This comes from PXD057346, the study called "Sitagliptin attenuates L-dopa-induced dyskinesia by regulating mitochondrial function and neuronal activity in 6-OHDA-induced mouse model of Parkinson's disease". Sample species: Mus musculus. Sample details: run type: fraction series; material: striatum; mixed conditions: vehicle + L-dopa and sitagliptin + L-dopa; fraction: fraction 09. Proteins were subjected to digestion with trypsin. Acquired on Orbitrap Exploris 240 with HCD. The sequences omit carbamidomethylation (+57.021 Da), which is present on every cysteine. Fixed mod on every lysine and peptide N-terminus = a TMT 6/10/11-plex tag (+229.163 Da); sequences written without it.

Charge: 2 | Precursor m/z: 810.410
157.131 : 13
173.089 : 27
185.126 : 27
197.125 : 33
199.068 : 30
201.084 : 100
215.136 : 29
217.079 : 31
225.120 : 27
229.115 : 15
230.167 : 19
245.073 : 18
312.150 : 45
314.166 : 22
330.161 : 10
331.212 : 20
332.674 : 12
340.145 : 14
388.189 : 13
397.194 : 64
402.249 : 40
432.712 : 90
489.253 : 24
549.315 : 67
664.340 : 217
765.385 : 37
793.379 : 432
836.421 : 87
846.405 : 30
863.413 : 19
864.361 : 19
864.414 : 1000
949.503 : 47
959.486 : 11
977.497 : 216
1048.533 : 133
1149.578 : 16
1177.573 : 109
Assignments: nothing assigned
Ranking: unidentified
Neutral mass: 1618.805 Da